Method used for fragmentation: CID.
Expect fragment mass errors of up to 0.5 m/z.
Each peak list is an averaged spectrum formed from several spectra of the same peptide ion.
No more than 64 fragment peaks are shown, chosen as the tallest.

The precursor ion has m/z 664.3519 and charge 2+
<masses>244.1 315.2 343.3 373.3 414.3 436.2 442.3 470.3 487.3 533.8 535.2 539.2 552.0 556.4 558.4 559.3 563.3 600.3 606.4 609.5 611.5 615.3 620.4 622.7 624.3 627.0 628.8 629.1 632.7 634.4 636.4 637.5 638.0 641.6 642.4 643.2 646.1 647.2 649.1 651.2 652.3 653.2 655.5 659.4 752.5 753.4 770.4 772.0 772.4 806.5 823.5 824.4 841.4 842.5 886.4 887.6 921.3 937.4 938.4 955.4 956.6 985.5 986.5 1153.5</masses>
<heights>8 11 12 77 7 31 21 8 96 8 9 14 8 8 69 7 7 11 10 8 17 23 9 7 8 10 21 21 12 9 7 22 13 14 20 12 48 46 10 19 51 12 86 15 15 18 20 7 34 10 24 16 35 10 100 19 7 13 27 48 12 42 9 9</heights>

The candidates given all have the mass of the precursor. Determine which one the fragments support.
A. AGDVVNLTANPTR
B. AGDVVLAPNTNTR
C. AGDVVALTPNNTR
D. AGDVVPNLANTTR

A
b and y ions with a match: 17 for A, 9 for B, 10 for C and 10 for D.

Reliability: secure, 99%
Fragment matches: y3 at 373.3; y4 at 487.3; y5 at 558.4; y6 at 659.4; y7 at 772.4; y8 at 886.4; y9 at 985.5; y11(2+) at 600.3; y12(2+) at 628.8; b3 at 244.1; b4 at 343.3; b5 at 442.3; b6 at 556.4; b8 at 770.4; b9 at 841.4; b10 at 955.4; b12 at 1153.5; y4-NH3 at 470.3; y6-NH3 at 642.4; b6-NH3 at 539.2; b7-H2O at 651.2; b7-NH3 at 652.3; b8-H2O at 752.5; b8-NH3 at 753.4; b9-H2O at 823.5; b10-H2O at 937.4; b10-NH3 at 938.4; a4 at 315.2; a5 at 414.3; parent-H2O(2+) at 655.5; y5+i at 559.3; b7-NH3+i at 653.2; b9+i at 842.5; y8+i at 887.6; b10+i at 956.6; y9+i at 986.5